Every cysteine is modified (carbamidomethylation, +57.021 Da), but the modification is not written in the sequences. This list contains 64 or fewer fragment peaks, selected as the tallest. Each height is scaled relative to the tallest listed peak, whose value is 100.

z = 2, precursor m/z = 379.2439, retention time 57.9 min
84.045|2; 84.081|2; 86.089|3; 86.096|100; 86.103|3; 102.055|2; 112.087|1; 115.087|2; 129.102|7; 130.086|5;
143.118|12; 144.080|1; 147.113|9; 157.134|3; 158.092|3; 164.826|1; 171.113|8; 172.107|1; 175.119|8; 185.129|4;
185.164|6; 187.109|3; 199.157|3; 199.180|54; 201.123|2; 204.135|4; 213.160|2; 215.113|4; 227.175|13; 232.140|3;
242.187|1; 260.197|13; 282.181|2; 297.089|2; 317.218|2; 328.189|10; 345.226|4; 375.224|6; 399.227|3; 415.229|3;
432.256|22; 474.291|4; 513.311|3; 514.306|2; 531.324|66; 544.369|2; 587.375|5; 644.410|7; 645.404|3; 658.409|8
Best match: VALVDLK, almost certain, 99%
Chemical formula: C35H64N8O10 | Calculated mass: 756.4745 Da | Error: -1.7 ppm | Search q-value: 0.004 | Source protein: Galactarate dehydratase (garD, Q1LE30) | Observed mass: 756.473 Da | Order not fixed by the main ion series: none
Peak identities: 84.081 -> immonium K-NH3, 86.096 -> immonium L/I, 129.102 -> y(1)-H2O, 130.086 -> y(1)-NH3, 143.118 -> a(2), 147.113 -> y(1), 171.113 -> b(2), 242.187 -> y(2)-H2O, 260.197 -> y(2), 328.189 -> internal LVD, 375.224 -> y(3), 474.291 -> y(4), 587.375 -> y(5), 658.409 -> y(6)

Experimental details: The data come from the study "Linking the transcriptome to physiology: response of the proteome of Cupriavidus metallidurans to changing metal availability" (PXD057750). Taxon: Cupriavidus metallidurans CH34. Recorded for this sample: medium: Tris-buffered mineral salt medium with sodium gluconate. The peptides come from proteins digested with trypsin. Which instrument and fragmentation? Orbitrap Exploris 480 and HCD.